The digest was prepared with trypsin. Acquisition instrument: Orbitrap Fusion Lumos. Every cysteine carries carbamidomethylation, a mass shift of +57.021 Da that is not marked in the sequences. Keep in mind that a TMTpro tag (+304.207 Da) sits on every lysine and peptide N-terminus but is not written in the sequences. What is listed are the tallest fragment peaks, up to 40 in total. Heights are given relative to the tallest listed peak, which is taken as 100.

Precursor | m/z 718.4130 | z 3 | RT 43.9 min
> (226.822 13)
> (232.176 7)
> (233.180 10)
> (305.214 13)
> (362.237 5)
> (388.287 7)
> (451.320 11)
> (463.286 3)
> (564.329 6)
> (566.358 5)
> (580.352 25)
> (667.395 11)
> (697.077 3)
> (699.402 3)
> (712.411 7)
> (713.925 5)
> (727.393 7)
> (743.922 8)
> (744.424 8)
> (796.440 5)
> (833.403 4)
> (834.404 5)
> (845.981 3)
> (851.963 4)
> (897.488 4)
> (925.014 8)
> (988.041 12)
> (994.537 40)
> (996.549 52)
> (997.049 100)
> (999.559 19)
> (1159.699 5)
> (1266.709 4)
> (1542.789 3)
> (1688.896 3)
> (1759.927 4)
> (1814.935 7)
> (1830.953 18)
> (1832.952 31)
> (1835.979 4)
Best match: GTTYKPTESEK, confident
Formula: C77[13C]21H160N16[15N]6O30
Monoisotopic mass: 2152.2197 Da
Mass error: -1.2 ppm
Matched intensity: 30%
Backbone bonds with an ion: 9 of 10
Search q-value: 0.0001
Neutral mass: 2152.217 Da
Stretches of unproven order: S9-E10
Fragment ions:
994.537,y6
305.214,tag ion
667.395,y3
451.320,y1
744.424,b8²⁺ 13C
743.922,b8²⁺
727.393,b4
712.411,precursor-H2O³⁺
564.329,b3
1159.699,b5
796.440,y4
362.237,b1
713.925,y7²⁺
851.963,b10²⁺
897.488,y5
463.286,b2
845.981,y9²⁺
699.402,a4